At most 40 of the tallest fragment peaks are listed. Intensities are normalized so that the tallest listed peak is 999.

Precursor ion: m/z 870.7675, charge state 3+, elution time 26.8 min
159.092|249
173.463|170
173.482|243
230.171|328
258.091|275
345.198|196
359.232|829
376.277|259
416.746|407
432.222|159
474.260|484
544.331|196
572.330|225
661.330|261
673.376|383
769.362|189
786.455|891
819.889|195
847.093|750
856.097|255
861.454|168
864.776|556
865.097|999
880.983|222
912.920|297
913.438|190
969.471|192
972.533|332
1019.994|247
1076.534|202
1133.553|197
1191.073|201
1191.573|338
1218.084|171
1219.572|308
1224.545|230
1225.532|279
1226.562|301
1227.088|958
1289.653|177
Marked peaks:
359.23  y4(2+)
416.75  y5(2+)
474.26  y6(2+)
661.33  y9(2+)
769.36  y11(2+)
819.89  y12(2+)
912.92  y13(2+)
969.47  y14(2+)
1019.99  y15(2+)
1076.53  y16(2+)
1133.55  y17(2+)
345.20  b1
572.33  b3
673.38  b4
786.46  b5
972.53  b6
1289.65  b9
544.33  a3
864.78  parent-18(3+)
865.10  parent-17(3+)
159.09  imm. W
230.17  intact tag
Peptide: [+229.1629]-DNLTLWTSEMQDDDK[+229.1629]NRA
ID confidence: firm
Precursor error: +0.4 ppm; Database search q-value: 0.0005; Protein match: 14-3-3-like protein (erb14, Q7X7A7); Protein's organism: Chlamydomonas reinhardtii

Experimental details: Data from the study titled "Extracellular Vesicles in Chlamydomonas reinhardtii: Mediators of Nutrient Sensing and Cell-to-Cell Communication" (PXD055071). Sample from Chlamydomonas reinhardtii. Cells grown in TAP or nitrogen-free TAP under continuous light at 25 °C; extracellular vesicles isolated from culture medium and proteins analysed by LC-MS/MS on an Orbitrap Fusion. Recorded for this sample: material: extracellular vesicles from culture medium. Protease for the digest: trypsin. The peptide ions were fragmented by HCD; the mass spectrometer was Orbitrap Fusion.